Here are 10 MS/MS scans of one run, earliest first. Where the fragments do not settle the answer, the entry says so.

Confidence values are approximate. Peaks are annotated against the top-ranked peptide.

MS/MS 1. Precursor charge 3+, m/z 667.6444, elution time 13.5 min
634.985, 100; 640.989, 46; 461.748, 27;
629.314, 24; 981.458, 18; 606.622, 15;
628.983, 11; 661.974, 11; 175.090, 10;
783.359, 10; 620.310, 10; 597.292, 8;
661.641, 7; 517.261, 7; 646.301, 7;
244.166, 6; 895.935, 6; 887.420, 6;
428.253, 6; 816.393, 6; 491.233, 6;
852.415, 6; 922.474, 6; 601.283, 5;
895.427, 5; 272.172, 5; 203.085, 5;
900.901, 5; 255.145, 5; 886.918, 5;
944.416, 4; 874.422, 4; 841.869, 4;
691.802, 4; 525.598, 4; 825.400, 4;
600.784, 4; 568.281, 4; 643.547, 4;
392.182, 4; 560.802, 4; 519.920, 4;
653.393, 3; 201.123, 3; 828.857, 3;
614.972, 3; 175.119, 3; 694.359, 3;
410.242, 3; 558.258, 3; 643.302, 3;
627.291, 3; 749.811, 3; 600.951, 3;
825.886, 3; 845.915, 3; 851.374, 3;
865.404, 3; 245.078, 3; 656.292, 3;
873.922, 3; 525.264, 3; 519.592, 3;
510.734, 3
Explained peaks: 175.119 is y1, 272.172 is y2, 646.301 is y5, 783.359 is y6, 392.182 is y6++, 981.458 is y8, 491.233 is y8++, 900.901 is y14++, 944.416 is y15++, 201.123 is b2, 510.734 is b8++, 255.145 is y2-NH3, 895.427 is y15-H3PO4++, 461.748 is b8-H3PO4++, 560.802 is b10-H3PO4++, 600.784 is b10-H2O++, 816.393 is b14-H3PO4++, 634.985 is precursor-H3PO4+++, 661.641 is precursor-H2O+++, 601.283 is b10-H2O++ isotope, 661.974 is precursor-H2O+++ isotope, 895.935 is y15-H3PO4++ isotope
Interpretation: ISENPRRS[+79.9663]PTHEMNPR [confident]
Formula: C78H130N29O29PS | Calculated monoisotopic mass: 1999.9048 Da | Matched intensity: 49% | Species: Mus musculus

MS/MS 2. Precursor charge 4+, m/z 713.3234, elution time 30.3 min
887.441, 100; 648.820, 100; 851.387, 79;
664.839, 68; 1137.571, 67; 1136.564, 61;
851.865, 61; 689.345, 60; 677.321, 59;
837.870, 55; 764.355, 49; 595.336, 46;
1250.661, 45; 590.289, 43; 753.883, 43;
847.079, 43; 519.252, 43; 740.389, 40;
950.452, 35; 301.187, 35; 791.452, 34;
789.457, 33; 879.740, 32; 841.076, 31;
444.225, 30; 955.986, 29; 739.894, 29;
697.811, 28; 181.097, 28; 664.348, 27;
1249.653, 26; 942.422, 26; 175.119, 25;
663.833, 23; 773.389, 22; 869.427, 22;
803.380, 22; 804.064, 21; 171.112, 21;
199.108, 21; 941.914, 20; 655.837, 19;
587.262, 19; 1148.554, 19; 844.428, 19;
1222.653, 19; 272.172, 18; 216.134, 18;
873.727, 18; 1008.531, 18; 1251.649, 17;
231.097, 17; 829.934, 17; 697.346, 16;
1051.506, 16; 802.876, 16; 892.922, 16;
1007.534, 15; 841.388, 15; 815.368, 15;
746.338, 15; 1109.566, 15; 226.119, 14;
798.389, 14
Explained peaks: 175.119 is y1, 519.252 is y4, 590.289 is y5, 677.321 is y6, 764.355 is y7, 851.387 is y8, 950.452 is y9, 1051.506 is y10, 1148.554 is y11, 851.865 is b14++, 746.338 is y7-H2O, 697.811 is b12-H3PO4++, 802.876 is b14-H3PO4++, 941.914 is b16-H2O++, 803.380 is b14-H3PO4++ isotope, 942.422 is b16-H2O++ isotope
Interpretation: LREQGT[+79.9663]ESRSST[+79.9663]PLPTVSSSAENTR [doubtful]; LREQGTES[+79.9663]RSST[+79.9663]PLPTVSSSAENTR [doubtful]; LREQGTESRS[+79.9663]ST[+79.9663]PLPTVSSSAENTR [doubtful]; LREQGT[+79.9663]ESRS[+79.9663]STPLPTVSSSAENTR [doubtful]
The fragments leave the site open.

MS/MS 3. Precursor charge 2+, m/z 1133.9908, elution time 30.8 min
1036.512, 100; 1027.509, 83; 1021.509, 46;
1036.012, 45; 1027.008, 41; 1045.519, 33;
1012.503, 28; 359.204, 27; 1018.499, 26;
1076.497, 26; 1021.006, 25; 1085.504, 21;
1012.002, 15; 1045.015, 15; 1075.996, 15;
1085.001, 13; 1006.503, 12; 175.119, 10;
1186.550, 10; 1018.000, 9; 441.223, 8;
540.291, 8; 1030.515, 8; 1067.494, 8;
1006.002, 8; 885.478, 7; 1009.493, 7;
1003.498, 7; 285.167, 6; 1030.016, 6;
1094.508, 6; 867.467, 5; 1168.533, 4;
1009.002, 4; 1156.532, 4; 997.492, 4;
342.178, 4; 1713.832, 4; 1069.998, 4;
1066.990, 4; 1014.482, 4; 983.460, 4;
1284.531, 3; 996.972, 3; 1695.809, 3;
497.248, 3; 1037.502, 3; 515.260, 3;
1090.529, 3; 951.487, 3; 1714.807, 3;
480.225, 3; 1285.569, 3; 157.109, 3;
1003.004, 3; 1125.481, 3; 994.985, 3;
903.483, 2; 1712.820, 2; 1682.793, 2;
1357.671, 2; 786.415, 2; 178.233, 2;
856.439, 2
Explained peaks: 175.119 is y1, 359.204 is y3, 983.460 is y9, 285.167 is b2, 1284.531 is b11, 157.109 is y1-H2O, 342.178 is y3-NH3, 515.260 is y5-H3PO4, 786.415 is y8-H3PO4, 885.478 is y9-H3PO4, 441.223 is b4-H3PO4, 540.291 is b5-H3PO4, 856.439 is b8-H3PO4, 1186.550 is b11-H3PO4, 1085.001 is precursor-H3PO4++, 1125.481 is precursor-NH3++, 1085.504 is precursor-H3PO4++ isotope
Interpretation: RQSS[+79.9663]VTSQSQDVASLSS[+79.9663]PSR [tentative]; RQS[+79.9663]SVTSQSQDVASLSS[+79.9663]PSR [doubtful]; RQSS[+79.9663]VTSQSQDVASLS[+79.9663]SPSR [doubtful]
The fragments leave the site open.

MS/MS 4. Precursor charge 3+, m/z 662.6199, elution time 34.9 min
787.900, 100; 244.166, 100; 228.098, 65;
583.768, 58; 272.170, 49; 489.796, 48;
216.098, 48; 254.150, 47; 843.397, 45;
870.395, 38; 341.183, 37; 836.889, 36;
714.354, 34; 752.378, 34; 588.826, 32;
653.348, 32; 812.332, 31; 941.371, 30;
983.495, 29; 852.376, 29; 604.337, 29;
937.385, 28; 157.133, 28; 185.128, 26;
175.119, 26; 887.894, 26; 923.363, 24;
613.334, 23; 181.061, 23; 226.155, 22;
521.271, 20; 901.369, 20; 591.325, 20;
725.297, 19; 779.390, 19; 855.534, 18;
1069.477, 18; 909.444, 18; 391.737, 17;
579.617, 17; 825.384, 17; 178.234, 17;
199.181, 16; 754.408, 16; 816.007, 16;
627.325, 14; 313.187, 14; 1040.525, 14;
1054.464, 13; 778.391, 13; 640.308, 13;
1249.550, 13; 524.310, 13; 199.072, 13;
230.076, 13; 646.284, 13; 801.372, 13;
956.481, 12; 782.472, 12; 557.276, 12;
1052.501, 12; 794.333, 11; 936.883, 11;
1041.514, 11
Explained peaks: 244.166 is y2, 778.391 is y6, 901.369 is y15++, 936.883 is y16++, 185.128 is b2, 226.155 is y2-H2O, 1249.550 is y11-H3PO4, 852.376 is y15-H3PO4++, 887.894 is y16-H3PO4++, 254.150 is b3-H2O, 157.133 is a2
Interpretation: IASETHSEGS[+79.9663]EYEELPK [tentative]; IASETHS[+79.9663]EGSEYEELPK [doubtful]
The fragments leave the site open.
Species: Mus musculus

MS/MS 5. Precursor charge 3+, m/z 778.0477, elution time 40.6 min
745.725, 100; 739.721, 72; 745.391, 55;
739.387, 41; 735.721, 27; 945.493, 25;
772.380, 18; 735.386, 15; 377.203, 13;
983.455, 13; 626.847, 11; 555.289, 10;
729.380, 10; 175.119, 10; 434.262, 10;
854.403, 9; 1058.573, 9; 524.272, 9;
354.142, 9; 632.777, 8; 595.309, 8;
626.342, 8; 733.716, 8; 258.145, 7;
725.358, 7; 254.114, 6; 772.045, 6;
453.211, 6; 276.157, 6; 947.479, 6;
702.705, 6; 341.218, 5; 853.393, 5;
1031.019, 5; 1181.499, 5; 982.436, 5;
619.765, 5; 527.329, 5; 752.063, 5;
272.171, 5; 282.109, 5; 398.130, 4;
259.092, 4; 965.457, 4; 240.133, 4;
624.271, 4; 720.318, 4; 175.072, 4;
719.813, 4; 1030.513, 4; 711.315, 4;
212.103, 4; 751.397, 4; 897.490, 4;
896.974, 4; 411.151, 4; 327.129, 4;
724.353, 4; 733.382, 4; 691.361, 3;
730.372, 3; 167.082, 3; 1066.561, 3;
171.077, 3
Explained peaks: 175.119 is y1, 527.329 is y5, 434.262 is y8++, 626.342 is y12++, 896.974 is y17++, 1066.561 is y10-NH3, 1030.513 is b20-H3PO4++, 745.391 is precursor-H3PO4+++, 772.045 is precursor-H2O+++, 626.847 is y12++ isotope, 745.725 is precursor-H3PO4+++ isotope, 1031.019 is b20-H3PO4++ isotope
Interpretation: ES[+79.9663]SREALVEPASESPRPALAR [tentative]; ESS[+79.9663]REALVEPASESPRPALAR [tentative]
The fragments leave the site open.
Species: Mus musculus

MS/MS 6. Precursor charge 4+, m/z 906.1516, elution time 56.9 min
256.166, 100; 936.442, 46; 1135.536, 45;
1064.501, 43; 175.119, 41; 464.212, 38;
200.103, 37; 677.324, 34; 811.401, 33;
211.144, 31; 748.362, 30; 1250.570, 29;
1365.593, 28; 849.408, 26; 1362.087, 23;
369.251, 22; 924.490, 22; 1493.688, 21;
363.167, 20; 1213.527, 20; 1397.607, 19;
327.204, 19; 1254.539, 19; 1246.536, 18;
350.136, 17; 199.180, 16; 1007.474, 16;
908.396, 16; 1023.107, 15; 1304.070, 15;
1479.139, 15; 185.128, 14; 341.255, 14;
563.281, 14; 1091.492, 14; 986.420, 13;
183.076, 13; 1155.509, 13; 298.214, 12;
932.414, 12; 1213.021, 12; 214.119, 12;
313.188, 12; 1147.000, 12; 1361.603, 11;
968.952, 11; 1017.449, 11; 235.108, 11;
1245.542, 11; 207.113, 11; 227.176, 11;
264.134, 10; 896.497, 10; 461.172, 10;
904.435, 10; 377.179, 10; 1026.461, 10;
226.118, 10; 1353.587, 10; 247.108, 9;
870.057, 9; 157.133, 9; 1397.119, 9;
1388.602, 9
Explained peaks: 175.119 is y1, 377.179 is y3, 464.212 is y4, 563.281 is y5, 677.324 is y6, 748.362 is y7, 849.408 is y8, 936.442 is y9, 1007.474 is y10, 1064.501 is y11, 1135.536 is y12, 1250.570 is y13, 1365.593 is y14, 1493.688 is y15, 811.401 is y16++, 904.435 is y18++, 968.952 is y19++, 1026.461 is y20++, 1155.509 is y22++, 1213.021 is y23++, 256.166 is b3, 369.251 is b4, 1017.449 is y20-H2O++, 1147.000 is y22-NH3++, 1254.539 is y24-H3PO4++, 1304.070 is y25-H3PO4++, 1397.119 is y27-H3PO4++, 341.255 is a4, 157.133 is int(AL-CO), 185.128 is int(AL), 199.180 is int(LL-CO), 200.103 is int(AQ), 207.113 is int(YA-CO), 214.119 is int(NV), 227.176 is int(LL), 235.108 is int(YA), 298.214 is int(ALL), 313.188 is int(LAQ), 350.136 is int(YAD), 363.167 is int(AQY), 1213.527 is y23++ isotope
Interpretation: AALLAQYADVT[+79.9663]DEEDEADKKDDAGASTANVSSDR [fairly confident]
Formula: C144H230N41O66P | Calculated monoisotopic mass: 3620.5639 Da | Matched intensity: 74% | Species: Mus musculus

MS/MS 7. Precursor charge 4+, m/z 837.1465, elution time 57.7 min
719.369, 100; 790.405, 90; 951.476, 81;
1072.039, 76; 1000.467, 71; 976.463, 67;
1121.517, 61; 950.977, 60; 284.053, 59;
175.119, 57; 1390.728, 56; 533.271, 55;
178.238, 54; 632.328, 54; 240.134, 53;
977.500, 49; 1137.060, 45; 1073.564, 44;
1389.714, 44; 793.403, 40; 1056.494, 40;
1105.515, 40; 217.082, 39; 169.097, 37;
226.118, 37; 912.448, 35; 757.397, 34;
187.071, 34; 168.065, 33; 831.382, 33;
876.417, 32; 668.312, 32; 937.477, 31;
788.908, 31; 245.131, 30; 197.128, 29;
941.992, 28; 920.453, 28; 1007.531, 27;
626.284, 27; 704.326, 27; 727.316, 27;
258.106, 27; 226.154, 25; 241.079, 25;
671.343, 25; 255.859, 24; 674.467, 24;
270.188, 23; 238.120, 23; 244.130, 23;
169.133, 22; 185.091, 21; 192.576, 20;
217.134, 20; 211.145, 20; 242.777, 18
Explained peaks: 175.119 is y1, 533.271 is y4, 632.328 is y5, 719.369 is y6, 790.405 is y7, 976.463 is y9, 1105.515 is y10, 1121.517 is b10, 1056.494 is b19++, 876.417 is b24+++, 937.477 is b9-NH3, 950.977 is b18-H3PO4++, 1007.531 is b19-H3PO4++, 1072.039 is b20-H3PO4++, 951.476 is b18-H3PO4++ isotope
Interpretation: SDSLRPALNS[+79.9663]PVERPSPDLEEGEASVQTER [doubtful]; S[+79.9663]DSLRPALNSPVERPSPDLEEGEASVQTER [doubtful]; SDS[+79.9663]LRPALNSPVERPSPDLEEGEASVQTER [doubtful]
The fragments leave the site open.
Species: Mus musculus

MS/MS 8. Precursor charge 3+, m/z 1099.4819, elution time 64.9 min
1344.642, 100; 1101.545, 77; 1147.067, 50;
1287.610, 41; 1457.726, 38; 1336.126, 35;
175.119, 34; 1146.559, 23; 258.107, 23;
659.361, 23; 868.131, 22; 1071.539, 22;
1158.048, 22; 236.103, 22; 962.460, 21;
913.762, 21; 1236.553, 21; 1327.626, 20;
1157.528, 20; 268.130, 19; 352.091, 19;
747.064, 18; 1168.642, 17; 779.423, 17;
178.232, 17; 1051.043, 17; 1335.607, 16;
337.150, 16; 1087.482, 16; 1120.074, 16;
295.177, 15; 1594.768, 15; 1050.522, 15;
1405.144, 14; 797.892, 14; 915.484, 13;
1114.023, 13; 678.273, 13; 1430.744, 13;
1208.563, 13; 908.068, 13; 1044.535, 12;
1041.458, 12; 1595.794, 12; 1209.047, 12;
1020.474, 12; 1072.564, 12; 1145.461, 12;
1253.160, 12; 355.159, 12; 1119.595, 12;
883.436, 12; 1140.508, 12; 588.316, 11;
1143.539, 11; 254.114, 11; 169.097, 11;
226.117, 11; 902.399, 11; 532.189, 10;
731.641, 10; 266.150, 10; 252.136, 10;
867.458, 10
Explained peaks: 175.119 is y1, 659.361 is y5, 915.484 is y7, 1044.535 is y8, 1101.545 is y9, 1287.610 is y10, 1344.642 is y11, 1457.726 is y12, 1594.768 is y13, 797.892 is y13++, 962.460 is y17++, 1114.023 is y20++, 1157.528 is y21++, 1236.553 is y23++, 1335.607 is y25++, 1041.458 is y29+++, 1327.626 is y11-NH3, 258.107 is b3-H2O, 355.159 is b4-H2O, 352.091 is int(PSS[+79.9663])
Interpretation: SSTPSS[+79.9663]PTGTSSTDSGGQHLGWGEQQGQWLR [doubtful]; SST[+79.9663]PSSPTGTSSTDSGGQHLGWGEQQGQWLR [doubtful]; S[+79.9663]STPSSPTGTSSTDSGGQHLGWGEQQGQWLR [doubtful]; SS[+79.9663]TPSSPTGTSSTDSGGQHLGWGEQQGQWLR [doubtful]
The fragments leave the site open.

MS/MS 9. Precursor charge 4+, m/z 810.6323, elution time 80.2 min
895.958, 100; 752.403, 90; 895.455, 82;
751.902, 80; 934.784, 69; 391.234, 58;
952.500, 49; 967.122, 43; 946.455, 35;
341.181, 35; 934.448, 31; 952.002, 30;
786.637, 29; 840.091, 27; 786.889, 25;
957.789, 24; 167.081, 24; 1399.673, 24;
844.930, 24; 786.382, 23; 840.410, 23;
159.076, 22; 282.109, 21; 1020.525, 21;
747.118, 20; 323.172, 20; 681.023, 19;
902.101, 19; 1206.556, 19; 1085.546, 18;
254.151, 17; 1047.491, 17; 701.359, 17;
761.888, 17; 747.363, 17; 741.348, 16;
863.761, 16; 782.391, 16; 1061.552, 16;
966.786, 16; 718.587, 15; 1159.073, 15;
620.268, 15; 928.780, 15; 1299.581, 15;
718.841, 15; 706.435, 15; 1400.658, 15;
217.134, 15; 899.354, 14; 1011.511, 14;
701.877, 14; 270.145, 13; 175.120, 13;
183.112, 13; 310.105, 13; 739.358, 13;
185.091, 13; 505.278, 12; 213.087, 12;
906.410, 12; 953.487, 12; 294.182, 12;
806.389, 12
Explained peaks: 294.182 is y2, 391.234 is y3, 505.278 is y4, 1061.552 is y10, 751.902 is y14++, 844.930 is y16++, 895.455 is y17++, 952.002 is y18++, 1020.525 is y19++, 840.091 is y23+++, 863.761 is y24+++, 902.101 is y25+++, 934.448 is y26+++, 159.076 is b2, 747.363 is y7-NH3, 1011.511 is y19-H2O++, 254.151 is b3-H2O, 341.181 is b4-H3PO4, 620.268 is b12-H3PO4++, 752.403 is y14++ isotope, 895.958 is y17++ isotope, 934.784 is y26+++ isotope, 952.500 is y18++ isotope
Interpretation: ASLS[+79.9663]PDASDFEHITADTPSRPLSATSNPFK [leaning]; ASLSPDAS[+79.9663]DFEHITADTPSRPLSATSNPFK [doubtful]
The fragments leave the site open.
Species: Mus musculus

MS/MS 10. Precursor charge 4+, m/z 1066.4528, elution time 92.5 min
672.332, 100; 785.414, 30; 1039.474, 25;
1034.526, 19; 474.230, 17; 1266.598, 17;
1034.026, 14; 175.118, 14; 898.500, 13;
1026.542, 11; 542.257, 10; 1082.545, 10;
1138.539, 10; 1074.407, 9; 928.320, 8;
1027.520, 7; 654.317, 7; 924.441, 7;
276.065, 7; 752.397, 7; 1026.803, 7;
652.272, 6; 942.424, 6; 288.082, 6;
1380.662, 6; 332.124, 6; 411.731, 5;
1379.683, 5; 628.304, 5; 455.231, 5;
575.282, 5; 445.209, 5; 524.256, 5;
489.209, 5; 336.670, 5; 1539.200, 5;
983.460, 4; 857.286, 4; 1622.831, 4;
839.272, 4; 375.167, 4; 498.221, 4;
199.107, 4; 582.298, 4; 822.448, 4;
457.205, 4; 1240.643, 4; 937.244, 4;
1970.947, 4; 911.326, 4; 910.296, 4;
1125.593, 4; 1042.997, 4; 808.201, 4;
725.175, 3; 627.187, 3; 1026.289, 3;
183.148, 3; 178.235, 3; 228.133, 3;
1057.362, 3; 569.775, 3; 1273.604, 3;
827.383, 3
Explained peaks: 175.118 is y1, 474.230 is y4, 575.282 is y5, 672.332 is y6, 336.670 is y6++, 785.414 is y7, 898.500 is y8, 1026.542 is y9, 1240.643 is y11, 1622.831 is y15, 1034.026 is y19++, 1082.545 is y20++, 276.065 is b2, 911.326 is b7, 1074.407 is b8, 457.205 is y4-NH3, 654.317 is y6-H2O, 1057.362 is b8-NH3, 199.107 is int(PT), 228.133 is int(VQ), 288.082 is int(GDD), 375.167 is int(PYN), 445.209 is int(PPYS), 455.231 is int(PPPY), 489.209 is int(PYNN), 498.221 is int(PIGDD), 542.257 is int(PPPYS), 652.272 is int(PYNNY), 1034.526 is y19++ isotope
Interpretation: DC[+57.0215]FPYNNYPDS[+79.9663]DDDTEAPPPYSPIGDDVQLLPTPSDR [tentative]; DC[+57.0215]FPYNNYPDSDDDT[+79.9663]EAPPPYSPIGDDVQLLPTPSDR [doubtful]
The fragments leave the site open.
Species: Mus musculus

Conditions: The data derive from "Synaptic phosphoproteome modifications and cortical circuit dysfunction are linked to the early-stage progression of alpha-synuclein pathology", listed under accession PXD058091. The origin of the sample is Mus musculus. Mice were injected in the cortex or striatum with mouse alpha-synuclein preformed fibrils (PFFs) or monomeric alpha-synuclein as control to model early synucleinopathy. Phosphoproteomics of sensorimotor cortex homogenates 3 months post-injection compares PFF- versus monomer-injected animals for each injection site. Sample conditions: strain: C57; material: sensorimotor cortex homogenate; treatment: alpha-synuclein preformed fibrils; time: 3 months post-injection; extract: phosphopeptide enrichment (PolyMAC). The proteins were cleaved with trypsin. Precursors were fragmented using HCD; instrument: Orbitrap Fusion Lumos.